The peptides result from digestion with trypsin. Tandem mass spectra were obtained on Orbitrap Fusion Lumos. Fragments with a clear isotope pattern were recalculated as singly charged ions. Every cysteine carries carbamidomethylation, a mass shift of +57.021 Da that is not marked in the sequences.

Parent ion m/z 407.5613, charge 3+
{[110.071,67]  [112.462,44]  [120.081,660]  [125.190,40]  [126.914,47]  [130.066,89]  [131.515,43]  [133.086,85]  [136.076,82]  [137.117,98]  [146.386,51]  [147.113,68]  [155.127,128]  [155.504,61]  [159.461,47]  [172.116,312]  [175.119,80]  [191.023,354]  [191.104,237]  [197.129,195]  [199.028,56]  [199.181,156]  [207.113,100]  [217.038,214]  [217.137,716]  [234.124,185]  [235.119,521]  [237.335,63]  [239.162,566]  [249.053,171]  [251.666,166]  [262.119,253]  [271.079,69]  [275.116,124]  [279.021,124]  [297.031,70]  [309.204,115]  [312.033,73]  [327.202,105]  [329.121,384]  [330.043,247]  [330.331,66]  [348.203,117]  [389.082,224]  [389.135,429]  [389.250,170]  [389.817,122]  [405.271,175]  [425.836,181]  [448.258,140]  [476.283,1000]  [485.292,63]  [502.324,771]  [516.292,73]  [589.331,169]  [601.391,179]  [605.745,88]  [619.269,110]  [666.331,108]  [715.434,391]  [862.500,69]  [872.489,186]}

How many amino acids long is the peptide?
A total of 10 residues.

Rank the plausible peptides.
MLNFNVPHIK[Label:13C(6)15N(2)] [firm, 99%]

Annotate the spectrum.
imm. H at 110.07, imm. F at 120.08, y1-H2O+ at 137.12, y1+ at 155.13, a2+ at 217.14, y4++ at 251.67, internal PHI at 348.20, y3+ at 405.27, y4-NH3+ at 485.29, y4+ at 502.32, y5+ at 601.39, y6+ at 715.43, y7+ at 862.50

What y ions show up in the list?
y1, y3, y4, y5, y6 and y7.

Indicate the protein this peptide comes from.
Sec1 family domain-containing protein 1 (SCFD1, Q8WVM8), residues 26 to 35.

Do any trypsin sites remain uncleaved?
No site was missed.

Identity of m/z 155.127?
You are looking at y1+ at m/z 155.127, which corresponds to the last residue (K), charge 1+.